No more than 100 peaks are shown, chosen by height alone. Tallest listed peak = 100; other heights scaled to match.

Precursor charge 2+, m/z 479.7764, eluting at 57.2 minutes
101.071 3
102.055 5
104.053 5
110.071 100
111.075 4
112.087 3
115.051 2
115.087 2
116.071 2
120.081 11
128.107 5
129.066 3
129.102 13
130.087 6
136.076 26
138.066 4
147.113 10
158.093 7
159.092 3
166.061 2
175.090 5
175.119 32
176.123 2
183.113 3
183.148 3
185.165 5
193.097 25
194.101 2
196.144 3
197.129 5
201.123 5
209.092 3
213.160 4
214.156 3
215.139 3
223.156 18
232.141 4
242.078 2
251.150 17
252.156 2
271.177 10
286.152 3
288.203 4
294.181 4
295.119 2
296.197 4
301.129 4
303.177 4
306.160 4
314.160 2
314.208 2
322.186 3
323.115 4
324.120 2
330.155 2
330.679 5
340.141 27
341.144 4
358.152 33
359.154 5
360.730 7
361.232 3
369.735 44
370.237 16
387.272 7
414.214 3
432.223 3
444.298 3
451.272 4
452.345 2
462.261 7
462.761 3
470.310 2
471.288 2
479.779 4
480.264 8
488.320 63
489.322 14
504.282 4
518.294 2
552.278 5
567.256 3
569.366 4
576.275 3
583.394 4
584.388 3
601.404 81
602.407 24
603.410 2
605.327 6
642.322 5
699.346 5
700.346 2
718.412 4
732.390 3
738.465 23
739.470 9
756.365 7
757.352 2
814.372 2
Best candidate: GYHLTVLR, 0.99
Modified residues: none; Elemental formula: C44H71N13O11; Calculated monoisotopic mass: 957.5396 Da; Precursor mass error: -1.4 ppm; Share of listed intensity explained: 75%; Bond coverage: 6 of 7; Protein: Egg-specific protein (693022, Q17219); Position in protein: 213-220; Protein's organism: Bombyx mori; Specificity: one end was not made by the enzyme
Peak identities:
175.119 y(1)
288.203 y(2)
387.272 y(3)
488.320 y(4)
601.404 y(5)
738.465 y(6)
369.735 y(6)(2+)
358.152 b(3)
158.093 y(1)-NH3
271.177 y(2)-NH3
470.310 y(4)-H2O
583.394 y(5)-H2O
360.730 y(6)-H2O(2+)
340.141 b(3)-H2O
193.097 a(2)
330.155 a(3)
479.779 p(2+)
183.113 int. TV-H2O
185.165 int. VL-CO
197.129 int. LT-H2O
201.123 int. TV
213.160 int. VL
215.139 int. LT
223.156 int. HL-CO
251.150 int. HL
296.197 int. LTV-H2O
301.129 int. YH
314.208 int. LTV
414.214 int. YHL
110.071 Imm-H
112.087 Imm-R-NH3
136.076 Imm-Y
111.075 Imm-H+i
176.123 y(1)+i
194.101 a(2)+i
252.156 int. HL+i
341.144 b(3)-H2O+i
359.154 b(3)+i
361.232 y(6)-H2O(2+)+i
370.237 y(6)(2+)+i
489.322 y(4)+i
602.407 y(5)+i
603.410 y(5)+2i
739.470 y(6)+i

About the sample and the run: Sample species: Bombyx mori. Sample conditions: material: whole animal; time: egg, freshly laid (white); stage: egg. Protease for the digest: trypsin. The spectra come from Orbitrap Exploris 480, and fragmentation was by HCD.